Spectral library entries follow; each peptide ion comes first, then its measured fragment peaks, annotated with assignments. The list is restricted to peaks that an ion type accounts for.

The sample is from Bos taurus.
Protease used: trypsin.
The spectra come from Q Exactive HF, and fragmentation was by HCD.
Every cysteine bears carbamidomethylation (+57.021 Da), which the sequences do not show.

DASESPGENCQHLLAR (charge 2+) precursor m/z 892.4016
175.119 465 y1
187.073 255 b2
217.084 138 int SE
246.160 180 y2
274.107 143 b3
284.127 141 int PGE
359.241 194 y3
385.138 146 b4-H2O
472.328 128 y4
639.316 182 y11-NH3 2+
647.820 999 y11 2+
691.335 400 y12 2+
799.382 127 y14 2+
897.492 127 y7
1011.532 248 y8
1197.607 227 y10
1277.611 165 y11-NH3
1294.628 992 y11
1381.669 311 y12
Conf.: high

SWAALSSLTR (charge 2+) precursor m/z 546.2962
159.091 114 immonium W
175.119 370 y1
246.124 680 a2
274.120 514 b2
345.151 193 b3
476.281 94 y4
563.312 326 y5
676.398 343 y6
747.435 446 y7
818.471 999 y8
Conf.: high